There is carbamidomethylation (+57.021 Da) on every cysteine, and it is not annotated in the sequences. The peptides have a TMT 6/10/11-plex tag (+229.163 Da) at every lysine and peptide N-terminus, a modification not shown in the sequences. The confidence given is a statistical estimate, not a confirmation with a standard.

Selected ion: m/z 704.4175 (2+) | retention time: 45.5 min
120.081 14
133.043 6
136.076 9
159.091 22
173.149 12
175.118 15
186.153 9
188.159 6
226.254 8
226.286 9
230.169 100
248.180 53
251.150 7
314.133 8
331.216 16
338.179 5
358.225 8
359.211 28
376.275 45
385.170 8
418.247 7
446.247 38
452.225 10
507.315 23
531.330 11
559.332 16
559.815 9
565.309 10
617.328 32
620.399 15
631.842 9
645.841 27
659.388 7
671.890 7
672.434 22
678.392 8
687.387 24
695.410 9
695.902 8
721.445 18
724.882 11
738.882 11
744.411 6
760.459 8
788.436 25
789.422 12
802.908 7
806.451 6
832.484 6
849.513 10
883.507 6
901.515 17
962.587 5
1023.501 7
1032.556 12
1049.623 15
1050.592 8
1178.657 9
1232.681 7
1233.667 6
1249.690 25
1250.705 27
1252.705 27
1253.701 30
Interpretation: ESLQTLMK
Probability correct: 99%
Modifications: only the fixed ones | Molecular formula: C56[13C]8H112N12[15N]2O18S | Precursor mass error: -0.3 ppm | Share of listed intensity explained: 46% | Bond coverage: 7 of 7 | Taxon: Homo sapiens | Measured neutral mass: 1406.820 Da
Fragment ions:
* 376.275 = y1
* 507.315 = y2
* 620.399 = y3
* 721.445 = y4
* 849.513 = y5
* 962.587 = y6
* 1049.623 = y7
* 359.211 = b1
* 446.247 = b2
* 559.332 = b3
* 687.387 = b4
* 788.436 = b5
* 901.515 = b6
* 1032.556 = b7
* 832.484 = y5-NH3
* 883.507 = b6-H2O
* 331.216 = a1
* 418.247 = a2
* 531.330 = a3
* 659.388 = a4
* 695.410 = prec-H2O^2+
* 695.902 = prec-NH3^2+
* 230.169 = intact tag

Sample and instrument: The sample derives from Homo sapiens. The sample: strain: SaOS-2; material: osteosarcoma cells; tmt mix: MST4 overexpression and empty vector control, three replicates each. The sample was digested using trypsin. Which instrument and fragmentation? Orbitrap Fusion and HCD.